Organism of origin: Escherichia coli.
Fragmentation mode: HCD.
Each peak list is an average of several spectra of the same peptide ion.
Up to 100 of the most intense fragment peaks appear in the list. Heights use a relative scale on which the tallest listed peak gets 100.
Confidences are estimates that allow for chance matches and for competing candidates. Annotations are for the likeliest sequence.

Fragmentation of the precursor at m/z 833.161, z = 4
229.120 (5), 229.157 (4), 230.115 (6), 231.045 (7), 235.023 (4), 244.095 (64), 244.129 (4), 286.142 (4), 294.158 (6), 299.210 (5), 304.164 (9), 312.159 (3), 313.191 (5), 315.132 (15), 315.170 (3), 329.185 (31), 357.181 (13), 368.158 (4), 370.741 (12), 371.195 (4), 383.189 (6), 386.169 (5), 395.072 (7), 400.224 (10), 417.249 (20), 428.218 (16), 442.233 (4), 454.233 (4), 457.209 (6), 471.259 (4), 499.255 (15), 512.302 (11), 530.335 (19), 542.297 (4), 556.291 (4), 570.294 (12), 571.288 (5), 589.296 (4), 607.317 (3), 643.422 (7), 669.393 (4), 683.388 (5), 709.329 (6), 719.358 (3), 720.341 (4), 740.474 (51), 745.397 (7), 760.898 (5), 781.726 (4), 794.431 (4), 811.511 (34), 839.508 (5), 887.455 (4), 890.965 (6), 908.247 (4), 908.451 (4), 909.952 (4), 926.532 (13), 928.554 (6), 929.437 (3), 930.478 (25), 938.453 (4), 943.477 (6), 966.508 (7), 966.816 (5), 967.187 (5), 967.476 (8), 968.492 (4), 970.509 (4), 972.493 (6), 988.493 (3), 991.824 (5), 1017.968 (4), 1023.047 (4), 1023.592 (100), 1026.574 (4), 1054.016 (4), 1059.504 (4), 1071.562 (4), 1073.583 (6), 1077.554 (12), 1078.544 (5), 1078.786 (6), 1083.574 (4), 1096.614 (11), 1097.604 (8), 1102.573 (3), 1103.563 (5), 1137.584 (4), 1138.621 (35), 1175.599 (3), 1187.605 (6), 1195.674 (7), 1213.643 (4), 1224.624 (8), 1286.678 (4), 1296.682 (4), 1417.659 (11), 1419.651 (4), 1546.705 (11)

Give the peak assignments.
* 304.164 = y2 +ER
* 417.249 = y3 +L
* 530.335 = y4 +I
* 643.422 = y5 +I
* 740.474 = y6 +P
* 370.741 = y6 2+
* 811.511 = y7 +A
* 926.532 = y8 +D
* 1023.592 = y9 +P
* 512.302 = y9 2+
* 1138.621 = y10 +D
* 1546.705 = y11 +C(gsh)
* 991.824 = y26 3+
* 244.095 = b3 +AGD
* 357.181 = b4 +I
* 428.218 = b5 +A
* 499.255 = b6 +A
* 570.294 = b7 +A
* 1096.614 = b12
* 1195.674 = b13 +V
* 400.224 = y3-NH3
* 929.437 = y14-H2O 2+
* 329.185 = a4
* 471.259 = a6
* 542.297 = a7
* 229.120 = DI internal
* 244.129 = KD internal
* 286.142 = GDI internal
* 299.210 = GLK internal
* 313.191 = AAIG internal
* 371.195 = DIAA internal
* 571.288 = b7 iso1
* 1097.604 = b12 iso1

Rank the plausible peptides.
AGDIAAAIGLKDVTTGDTLC(gsh)DPDAPIILER
Confidence: near certain
Could also be: none

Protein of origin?
Elongation factor G (fusA, P0A6M8), residues 379 to 408.

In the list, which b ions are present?
b3, b4, b5, b6, b7, b12 and b13.

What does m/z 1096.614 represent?
The ion observed at m/z 1096.614 is b12. It represents the first 12 residues (AGDIAAAIGLKD), charge 1+.

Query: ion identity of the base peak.
The ion at m/z 1023.592 is y9, corresponding to the last 9 residues (PDAPIILER), charge 1+.